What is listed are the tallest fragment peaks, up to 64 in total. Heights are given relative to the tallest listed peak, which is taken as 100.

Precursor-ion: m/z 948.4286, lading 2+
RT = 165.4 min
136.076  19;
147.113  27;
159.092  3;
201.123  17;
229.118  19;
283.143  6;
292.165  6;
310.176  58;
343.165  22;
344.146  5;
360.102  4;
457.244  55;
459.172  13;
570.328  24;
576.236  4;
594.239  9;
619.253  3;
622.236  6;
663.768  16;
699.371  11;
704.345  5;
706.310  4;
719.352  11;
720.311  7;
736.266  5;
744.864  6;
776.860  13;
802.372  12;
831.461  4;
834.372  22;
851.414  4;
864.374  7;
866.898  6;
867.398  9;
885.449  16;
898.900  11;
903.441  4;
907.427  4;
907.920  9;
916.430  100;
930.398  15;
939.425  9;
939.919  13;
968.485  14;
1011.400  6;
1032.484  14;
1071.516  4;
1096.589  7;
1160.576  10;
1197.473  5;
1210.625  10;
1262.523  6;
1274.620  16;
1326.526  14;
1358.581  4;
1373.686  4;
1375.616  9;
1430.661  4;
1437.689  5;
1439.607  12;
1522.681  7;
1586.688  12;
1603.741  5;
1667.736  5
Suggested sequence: VEDDYNKM(ox)WEIFYK (99%)
PTMs: oxidation on M8
Molecular formula: C88H122N18O27S
Intensity explained: 87%
Measured neutral mass: 1894.843 Da
Annotated peaks: 916.430 (p-CH4SO 2+); 310.176 (y2); 457.244 (y3); 147.113 (y1); 570.328 (y4); 834.372 (y12 2+); 136.076 (immonium Y); 229.118 (b2); 201.123 (a2); 663.768 (b10 2+); 885.449 (y6); 1274.620 (y9); 1326.526 (b10); 1032.484 (y7); 968.485 (y7-CH4SO); 459.172 (b4); 939.919 (p-NH3 2+); 776.860 (y11 2+); 1439.607 (b11); 802.372 (y12-CH4SO 2+); 1586.688 (b12); 898.900 (y13 2+); 719.352 (y10 2+); 699.371 (y5); 1210.625 (y9-CH4SO); 1160.576 (y8); 939.425 (p-H2O 2+); 867.398 (y13-CH4SO 2+ M+1); 1375.616 (b11-CH4SO); 594.239 (a5); 1522.681 (b12-CH4SO); 720.311 (b11 2+); 864.374 (b7); 744.864 (y11-CH4SO 2+); 1011.400 (b8); 622.236 (b5); 1262.523 (b10-CH4SO); 292.165 (y2-H2O); 866.898 (y13-CH4SO 2+); 1667.736 (y12); 1437.689 (y10); 1197.473 (b9); 1603.741 (y12-CH4SO); 344.146 (b3); 1373.686 (y10-CH4SO); 360.102 (internal EDD); 159.092 (immonium W)

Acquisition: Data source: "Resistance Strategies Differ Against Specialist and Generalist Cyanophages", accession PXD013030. The sample: organism: Synechococcus; treatment: uninfected. For digestion, trypsin was used. Acquisition: HCD on Q Exactive.